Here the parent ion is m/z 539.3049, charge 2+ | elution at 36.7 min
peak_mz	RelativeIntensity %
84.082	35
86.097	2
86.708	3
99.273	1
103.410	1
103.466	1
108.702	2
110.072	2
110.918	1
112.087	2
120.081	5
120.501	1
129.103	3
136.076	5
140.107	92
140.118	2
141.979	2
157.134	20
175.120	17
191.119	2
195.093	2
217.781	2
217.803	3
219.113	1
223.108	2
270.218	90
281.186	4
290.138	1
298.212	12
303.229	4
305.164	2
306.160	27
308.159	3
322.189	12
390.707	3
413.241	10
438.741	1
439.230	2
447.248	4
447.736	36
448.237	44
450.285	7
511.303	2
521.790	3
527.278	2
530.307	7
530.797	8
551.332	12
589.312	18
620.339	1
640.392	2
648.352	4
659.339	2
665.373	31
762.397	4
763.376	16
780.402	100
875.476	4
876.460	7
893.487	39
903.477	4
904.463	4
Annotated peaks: y_1+ 175.120; y_2+ 322.189; y_3+ 450.285; y_4+ 551.332; y_5+ 665.373; y_6+ 780.402; y_6++ 390.707; y_7+ 893.487; y_7++ 447.248; b_2+ 298.212; b_3+ 413.241; b_4+ 527.278; y_2-NH3+ 305.164; y_5-NH3+ 648.352; y_6-H2O+ 762.397; y_6-NH3+ 763.376; y_7-H2O+ 875.476; y_7-NH3+ 876.460; b_2-NH3+ 281.186; b_5-NH3++ 306.160; a_1+ 157.134; a_2+ 270.218; precursor-H2O++ 530.307; precursor-NH3++ 530.797; imm(K-NH3) 84.082; imm(L/I) 86.097; imm(R-NH3) 112.087; imm(F) 120.081
Top candidate: K[+56.0262]LDNTKFR, probability 85%
Chemical formula: C48H80N14O14 | Monoisotopic mass: 1076.5978 Da | Mass error: -2.4 ppm | Bonds covered: 7 of 7 | From protein: Serine/arginine-rich splicing factor 1 (SRSF1, Q07955) | Position in protein: 174-181 | Precursor neutral mass: 1076.595 Da | Stretches of unproven order: none

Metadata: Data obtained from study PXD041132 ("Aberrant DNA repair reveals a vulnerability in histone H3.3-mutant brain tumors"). Biological source: Homo sapiens. Total extracts run on SDS-PAGE; histone and SNAP-H3.3 bands excised, propionylated, trypsin digested, C8 StageTip cleaned; C18 nanoLC 50-min gradient, Q Exactive HF DDA top10. Experimental condition: strain: U2OS; material: cells (histone gel bands from total extract). The digest was prepared with trypsin. Instrument: Q Exactive HF; fragmentation: HCD.